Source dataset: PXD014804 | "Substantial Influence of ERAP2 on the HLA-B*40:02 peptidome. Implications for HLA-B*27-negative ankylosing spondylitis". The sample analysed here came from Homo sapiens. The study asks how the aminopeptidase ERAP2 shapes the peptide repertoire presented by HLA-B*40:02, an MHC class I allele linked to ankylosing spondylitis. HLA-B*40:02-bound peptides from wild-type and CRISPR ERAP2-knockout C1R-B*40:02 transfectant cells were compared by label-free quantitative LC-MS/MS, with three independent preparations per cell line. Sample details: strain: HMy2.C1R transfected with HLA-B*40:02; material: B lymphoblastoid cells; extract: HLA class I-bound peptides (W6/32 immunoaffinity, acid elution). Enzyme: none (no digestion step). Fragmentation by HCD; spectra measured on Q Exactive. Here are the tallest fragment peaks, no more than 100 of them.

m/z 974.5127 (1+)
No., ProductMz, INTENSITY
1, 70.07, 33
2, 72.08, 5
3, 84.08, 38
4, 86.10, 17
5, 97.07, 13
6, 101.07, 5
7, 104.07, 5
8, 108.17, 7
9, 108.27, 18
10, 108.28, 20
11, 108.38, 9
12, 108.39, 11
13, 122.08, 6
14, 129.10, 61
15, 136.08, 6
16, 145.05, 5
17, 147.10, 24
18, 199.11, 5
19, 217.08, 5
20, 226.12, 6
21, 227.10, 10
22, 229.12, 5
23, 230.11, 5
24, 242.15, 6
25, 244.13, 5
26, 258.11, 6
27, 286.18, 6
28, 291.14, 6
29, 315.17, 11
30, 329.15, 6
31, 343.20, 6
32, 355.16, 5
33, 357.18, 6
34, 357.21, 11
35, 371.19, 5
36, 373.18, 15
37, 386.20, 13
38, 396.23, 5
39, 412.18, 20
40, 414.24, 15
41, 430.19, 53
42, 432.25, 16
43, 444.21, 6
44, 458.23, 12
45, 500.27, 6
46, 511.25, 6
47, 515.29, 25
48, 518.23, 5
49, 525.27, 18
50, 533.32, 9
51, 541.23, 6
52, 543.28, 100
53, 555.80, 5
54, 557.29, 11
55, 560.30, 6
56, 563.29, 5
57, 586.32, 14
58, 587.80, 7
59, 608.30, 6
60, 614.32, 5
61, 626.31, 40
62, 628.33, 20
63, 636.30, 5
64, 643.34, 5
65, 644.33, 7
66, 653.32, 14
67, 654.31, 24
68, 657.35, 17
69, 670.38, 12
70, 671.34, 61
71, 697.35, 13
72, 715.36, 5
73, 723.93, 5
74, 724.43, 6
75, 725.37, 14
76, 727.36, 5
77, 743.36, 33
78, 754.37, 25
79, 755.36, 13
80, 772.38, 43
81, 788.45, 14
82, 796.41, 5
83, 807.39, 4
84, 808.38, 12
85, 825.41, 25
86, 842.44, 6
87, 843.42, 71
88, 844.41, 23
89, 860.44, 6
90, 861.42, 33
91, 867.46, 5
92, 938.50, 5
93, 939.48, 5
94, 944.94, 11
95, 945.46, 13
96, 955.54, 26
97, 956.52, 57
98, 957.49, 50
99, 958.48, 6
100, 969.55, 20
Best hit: GEKDIQTAL
Chance of being right: 0.99
Other candidates: nothing close
Mods: none
Theoretical neutral mass: 973.5080 Da
Precursor error: -2.7 ppm
Share of listed intensity explained: 45%
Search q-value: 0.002
Neutral mass: 973.505 Da
Order not fixed by the main ion series: G1-E2
Marked peaks:
84.08  immonium K-NH3
86.10  immonium L/I
101.07  immonium Q
229.12  internal-DI
230.11  internal-QT
242.15  internal-IQ
244.13  internal-KD
286.18  y3-H2O
315.17  b3
343.20  internal-IQT
357.18  internal-DIQ
357.21  internal-KDI
412.18  b4-H2O
414.24  y4-H2O
430.19  b4
432.25  y4
458.23  internal-DIQT
525.27  b5-H2O
543.28  b5
643.34  a6
653.32  b6-H2O
654.31  b6-NH3
671.34  b6
754.37  b7-H2O
755.36  b7-NH3
772.38  b7
788.45  y7
825.41  b8-H2O
843.42  b8
957.49  precursor-NH3